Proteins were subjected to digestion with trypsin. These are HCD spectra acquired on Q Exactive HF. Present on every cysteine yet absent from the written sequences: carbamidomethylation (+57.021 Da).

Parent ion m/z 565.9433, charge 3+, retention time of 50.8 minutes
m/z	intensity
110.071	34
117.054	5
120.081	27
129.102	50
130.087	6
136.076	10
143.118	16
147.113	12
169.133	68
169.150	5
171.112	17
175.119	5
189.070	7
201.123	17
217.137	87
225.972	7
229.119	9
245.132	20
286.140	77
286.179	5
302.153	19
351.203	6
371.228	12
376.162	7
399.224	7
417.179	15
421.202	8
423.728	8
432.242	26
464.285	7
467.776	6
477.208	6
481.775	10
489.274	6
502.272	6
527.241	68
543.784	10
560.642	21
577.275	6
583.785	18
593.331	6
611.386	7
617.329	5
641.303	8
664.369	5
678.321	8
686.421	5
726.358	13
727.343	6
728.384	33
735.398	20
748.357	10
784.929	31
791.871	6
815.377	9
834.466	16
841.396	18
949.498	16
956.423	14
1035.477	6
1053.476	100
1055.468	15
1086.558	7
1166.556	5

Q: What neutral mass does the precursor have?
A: 1694.808 Da, found by subtracting 1.00728 from the m/z and multiplying the difference by 3.

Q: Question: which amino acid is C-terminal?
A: The residue is tyrosine (Y).

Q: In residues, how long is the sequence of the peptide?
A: Length: 16 residues.

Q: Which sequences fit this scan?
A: IMGLDLPDGGHLTHGY - secure, 99%

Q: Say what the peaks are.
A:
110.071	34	imm H
117.054	5	?
120.081	27	?
129.102	50	?
130.087	6	?
136.076	10	imm Y
143.118	16	GL-CO internal
147.113	12	?
169.133	68	?
169.150	5	?
171.112	17	GL internal
175.119	5	?
189.070	7	MG internal
201.123	17	LD-CO internal
217.137	87	a2
225.972	7	?
229.119	9	LD internal
245.132	20	b2
286.140	77	GLD internal
286.179	5	?
302.153	19	b3
351.203	6	?
371.228	12	?
376.162	7	y3
399.224	7	GLDL internal
417.179	15	MGLD internal
421.202	8	y8++
423.728	8	?
432.242	26	?
464.285	7	?
467.776	6	?
477.208	6	y4
481.775	10	?
489.274	6	?
502.272	6	?
527.241	68	y10++
543.784	10	?
560.642	21	?
577.275	6	PDGGHL internal
583.785	18	y11++
593.331	6	?
611.386	7	?
617.329	5	?
641.303	8	y12++
664.369	5	?
678.321	8	?
686.421	5	?
726.358	13	?
727.343	6	?
728.384	33	?
735.398	20	?
748.357	10	?
784.929	31	?
791.871	6	y15++
815.377	9	?
834.466	16	?
841.396	18	y8
949.498	16	?
956.423	14	y9
1035.477	6	?
1053.476	100	y10
1055.468	15	?
1086.558	7	?
1166.556	5	y11